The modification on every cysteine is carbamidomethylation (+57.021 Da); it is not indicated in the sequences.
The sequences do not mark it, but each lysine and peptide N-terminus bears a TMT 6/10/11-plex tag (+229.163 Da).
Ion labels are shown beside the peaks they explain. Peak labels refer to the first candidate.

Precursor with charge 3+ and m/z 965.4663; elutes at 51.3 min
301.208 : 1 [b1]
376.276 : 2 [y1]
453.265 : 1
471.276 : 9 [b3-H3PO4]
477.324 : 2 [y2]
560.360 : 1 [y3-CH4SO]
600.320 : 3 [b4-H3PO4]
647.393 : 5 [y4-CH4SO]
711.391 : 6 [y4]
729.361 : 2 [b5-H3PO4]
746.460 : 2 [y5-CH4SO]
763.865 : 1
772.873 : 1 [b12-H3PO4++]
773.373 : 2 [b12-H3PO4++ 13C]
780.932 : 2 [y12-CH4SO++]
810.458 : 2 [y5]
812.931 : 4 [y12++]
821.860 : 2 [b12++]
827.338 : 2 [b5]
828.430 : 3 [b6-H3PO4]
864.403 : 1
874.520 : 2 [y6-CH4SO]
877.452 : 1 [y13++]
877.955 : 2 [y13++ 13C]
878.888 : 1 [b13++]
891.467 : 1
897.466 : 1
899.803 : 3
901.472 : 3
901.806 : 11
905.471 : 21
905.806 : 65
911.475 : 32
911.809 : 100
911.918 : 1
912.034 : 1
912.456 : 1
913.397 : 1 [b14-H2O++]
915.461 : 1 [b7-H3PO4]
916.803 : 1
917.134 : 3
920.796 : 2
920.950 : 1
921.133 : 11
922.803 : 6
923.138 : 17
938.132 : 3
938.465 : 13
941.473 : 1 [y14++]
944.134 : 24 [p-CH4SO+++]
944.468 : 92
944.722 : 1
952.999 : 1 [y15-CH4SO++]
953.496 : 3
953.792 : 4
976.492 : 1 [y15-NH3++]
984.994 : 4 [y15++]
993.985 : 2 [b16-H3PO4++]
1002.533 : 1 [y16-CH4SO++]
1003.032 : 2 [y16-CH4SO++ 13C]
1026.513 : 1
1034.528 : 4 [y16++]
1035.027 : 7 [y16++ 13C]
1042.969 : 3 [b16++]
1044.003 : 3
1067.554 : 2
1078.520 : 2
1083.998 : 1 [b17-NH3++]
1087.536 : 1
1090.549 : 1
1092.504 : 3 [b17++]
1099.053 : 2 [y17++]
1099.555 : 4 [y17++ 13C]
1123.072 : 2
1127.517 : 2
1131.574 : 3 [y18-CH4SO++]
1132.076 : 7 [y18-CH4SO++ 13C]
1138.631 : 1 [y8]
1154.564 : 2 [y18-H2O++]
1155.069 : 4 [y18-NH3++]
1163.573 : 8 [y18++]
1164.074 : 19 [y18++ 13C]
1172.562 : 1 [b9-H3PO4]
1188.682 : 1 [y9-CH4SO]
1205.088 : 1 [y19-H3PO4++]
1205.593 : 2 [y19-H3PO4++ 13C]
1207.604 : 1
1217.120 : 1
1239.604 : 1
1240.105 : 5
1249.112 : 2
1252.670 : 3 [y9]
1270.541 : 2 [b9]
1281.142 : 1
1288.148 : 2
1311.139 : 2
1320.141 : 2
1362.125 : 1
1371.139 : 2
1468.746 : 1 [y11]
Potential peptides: {"AST(+79.97)EEVSQERSENSIQVSM(+15.99)TK": "60%", "AS(+79.97)TEEVSQERSENSIQVSM(+15.99)TK": "30%"}
Same sequence; the site is what is uncertain.
From protein: Endonuclease ALBA3 (ALBA3, Q8IJX8)
Neutral mass: 2893.377 Da

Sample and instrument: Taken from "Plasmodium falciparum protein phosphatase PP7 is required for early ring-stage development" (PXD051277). Source organism: Plasmodium falciparum 3D7. Sample conditions: strain: 3D7 DiCre PP7-HA:loxP; material: schizonts (saponin-lysed parasite pellet); medium: RPMI 1640 with Albumax II in human erythrocytes; extract: SMOAC phosphopeptide enrichment, basic reversed-phase fractionation; tmt channels: vehicle (DMSO) vs rapamycin-induced PP7 disruption, 5 each; fraction: fraction 4. Protein cleavage by trypsin. The peptide ions were fragmented by CID; the mass spectrometer was Orbitrap Eclipse.